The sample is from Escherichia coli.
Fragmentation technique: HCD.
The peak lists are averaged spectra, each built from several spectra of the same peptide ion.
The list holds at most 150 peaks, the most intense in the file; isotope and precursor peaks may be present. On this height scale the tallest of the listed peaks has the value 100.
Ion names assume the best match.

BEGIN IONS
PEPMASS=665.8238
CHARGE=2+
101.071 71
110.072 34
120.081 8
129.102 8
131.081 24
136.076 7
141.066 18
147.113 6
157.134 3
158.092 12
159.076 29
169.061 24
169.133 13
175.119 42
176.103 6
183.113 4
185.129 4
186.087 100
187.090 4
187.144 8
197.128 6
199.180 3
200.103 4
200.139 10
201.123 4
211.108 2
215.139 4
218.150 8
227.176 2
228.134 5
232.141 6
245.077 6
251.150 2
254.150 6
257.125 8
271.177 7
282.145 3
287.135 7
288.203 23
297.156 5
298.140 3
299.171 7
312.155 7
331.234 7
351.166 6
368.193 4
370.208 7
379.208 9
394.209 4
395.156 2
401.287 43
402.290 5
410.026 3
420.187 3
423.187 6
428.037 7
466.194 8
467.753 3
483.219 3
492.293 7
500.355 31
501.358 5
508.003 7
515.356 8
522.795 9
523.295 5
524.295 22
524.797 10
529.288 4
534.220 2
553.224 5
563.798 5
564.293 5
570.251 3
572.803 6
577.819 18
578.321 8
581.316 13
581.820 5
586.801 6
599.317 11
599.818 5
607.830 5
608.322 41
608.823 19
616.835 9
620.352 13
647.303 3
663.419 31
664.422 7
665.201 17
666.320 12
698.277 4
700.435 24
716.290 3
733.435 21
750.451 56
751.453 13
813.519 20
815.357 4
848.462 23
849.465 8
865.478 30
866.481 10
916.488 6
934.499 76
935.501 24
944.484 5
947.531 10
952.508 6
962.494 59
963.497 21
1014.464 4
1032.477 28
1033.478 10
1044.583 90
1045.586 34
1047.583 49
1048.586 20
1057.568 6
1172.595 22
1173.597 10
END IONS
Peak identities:
ion	m/z
Imm-Y	136.076
a2	158.092
b2-NH3	169.061
y1	175.119
b2	186.087
b2 isotope	187.090
LL-CO internal	199.180
NI-CO internal	200.139
LL internal	227.176
NI internal	228.134
a3	271.177
b3-NH3	282.145
y2	288.203
b3	299.171
b4-H3PO4	368.193
y3	401.287
y3 isotope	402.290
y8-H3PO4²⁺	467.753
b5-H3PO4	483.219
y4	500.355
y4 isotope	501.358
y9-H3PO4²⁺	524.295
y9-H3PO4²⁺ isotope	524.797
b6-H3PO4	570.251
y10-H3PO4²⁺	581.316
y10-H3PO4²⁺ isotope	581.820
p-H3PO4²⁺	616.835
y5	663.419
y5 isotope	664.422
y6	750.451
y6 isotope	751.453
y7	865.478
y7 isotope	866.481
y8-H3PO4	934.499
y8-H3PO4 isotope	935.501
y8-H2O	1014.464
y8	1032.477
y8 isotope	1033.478
y9-H3PO4	1047.583
y9-H3PO4 isotope	1048.586
Matches:
1. ANIS[+79.9663]DSYVLLR, 99%
Elemental formula: C55H92N15O21P; Theoretical neutral mass: 1329.6330 Da; Explained intensity: 44%; Protein's organism: Escherichia coli